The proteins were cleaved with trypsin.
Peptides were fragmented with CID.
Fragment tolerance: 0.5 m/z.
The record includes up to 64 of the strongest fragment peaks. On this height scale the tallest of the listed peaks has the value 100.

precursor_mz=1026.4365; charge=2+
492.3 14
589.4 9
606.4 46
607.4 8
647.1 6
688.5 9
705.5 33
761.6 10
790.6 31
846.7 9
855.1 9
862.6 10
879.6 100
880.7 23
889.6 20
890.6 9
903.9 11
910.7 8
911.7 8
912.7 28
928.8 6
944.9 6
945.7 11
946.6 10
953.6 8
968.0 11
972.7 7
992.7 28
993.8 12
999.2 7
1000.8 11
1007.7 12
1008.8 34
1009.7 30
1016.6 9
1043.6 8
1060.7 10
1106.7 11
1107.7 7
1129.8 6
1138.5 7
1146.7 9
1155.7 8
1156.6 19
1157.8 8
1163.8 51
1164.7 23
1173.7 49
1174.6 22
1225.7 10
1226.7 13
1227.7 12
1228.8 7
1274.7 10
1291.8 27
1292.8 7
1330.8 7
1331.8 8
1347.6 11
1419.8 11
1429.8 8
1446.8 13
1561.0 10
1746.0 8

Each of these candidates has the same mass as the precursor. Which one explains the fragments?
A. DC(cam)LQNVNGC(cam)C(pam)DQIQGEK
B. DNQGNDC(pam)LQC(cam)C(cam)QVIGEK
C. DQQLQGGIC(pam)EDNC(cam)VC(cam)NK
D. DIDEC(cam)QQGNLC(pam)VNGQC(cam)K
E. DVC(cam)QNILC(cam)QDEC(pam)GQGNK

D, namely DIDEC(cam)QQGNLC(pam)VNGQC(cam)K. Matched b and y ion counts: 0 for A, 2 for B, 1 for C, 21 for D and 0 for E.

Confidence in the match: good, 90%
Matched peaks: y7 879.6 | y10 1163.8 | b10 1173.7 | y5 606.4 | y6 705.5 | y13^2 790.6 | y15^2 912.7 | y8 992.7 | y11 1291.8 | y7 iso1 880.7 | y10 iso1 1164.7 | b10 iso1 1174.6 | b7 889.6 | b10-17 1156.6 | y4 492.3 | b12 1446.8 | y8 iso1 993.8 | y12 1419.8 | y9 1106.7 | b11 1347.6 | b9 1060.7 | b13 1561.0 | b6 761.6 | y11-17 1274.7 | y7-17 862.6 | y10-17 1146.7 | y6-17 688.5 | y14^2 855.1 | y5-17 589.4 | b7 iso1 890.6 | b15 1746.0 | b12-17 1429.8 | b9-17 1043.6 | b10-17 iso1 1157.8 | y5 iso1 607.4 | b10-18 1155.7 | y9 iso1 1107.7 | b11-17 1330.8 | y11 iso1 1292.8 | b8-18 928.8